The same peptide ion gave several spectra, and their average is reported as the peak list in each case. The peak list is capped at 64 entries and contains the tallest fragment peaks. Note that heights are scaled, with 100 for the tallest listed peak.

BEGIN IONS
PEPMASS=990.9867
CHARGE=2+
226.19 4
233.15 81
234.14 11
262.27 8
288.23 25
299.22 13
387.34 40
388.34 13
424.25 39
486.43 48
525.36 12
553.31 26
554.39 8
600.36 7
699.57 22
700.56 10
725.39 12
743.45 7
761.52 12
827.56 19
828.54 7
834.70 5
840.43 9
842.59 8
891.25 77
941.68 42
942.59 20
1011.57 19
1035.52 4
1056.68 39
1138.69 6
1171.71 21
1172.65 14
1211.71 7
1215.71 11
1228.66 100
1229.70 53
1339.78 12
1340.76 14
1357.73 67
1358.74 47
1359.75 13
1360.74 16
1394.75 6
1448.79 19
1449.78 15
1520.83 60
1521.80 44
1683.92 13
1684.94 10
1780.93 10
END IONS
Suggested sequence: SIPYYEGDDNQNVVVLR (prob. 99%)
Modified residues: none
Molecular formula: C87H133N23O30
Calculated monoisotopic mass: 1979.9589 Da
Matched intensity: 71%
Cleavages seen: 13 of 16
Residues the ladder does not order: S1-I2, N12-V13, L16-R17
Explained peaks:
- y11, 1228.66
- y15++, 891.25
- y12, 1357.73
- y13, 1520.83
- y11 isotope, 1229.70
- y4, 486.43
- y12 isotope, 1358.74
- y13 isotope, 1521.80
- y8, 941.68
- y3, 387.34
- y9, 1056.68
- y2, 288.23
- y6, 699.57
- y10, 1171.71
- y8 isotope, 942.59
- y7, 827.56
- y10 isotope, 1172.65
- y12-NH3, 1340.76
- y3 isotope, 388.34
- y14, 1683.92
- a6, 725.39
- y12-H2O, 1339.78
- y6 isotope, 700.56
- y14 isotope, 1684.94
- y15, 1780.93
- y14++, 842.59
- y7 isotope, 828.54
- y11-NH3, 1211.71

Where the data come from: This sample is of Zea mays origin. Fragmentation = HCD. Expect fragment mass errors of up to 0.5 m/z.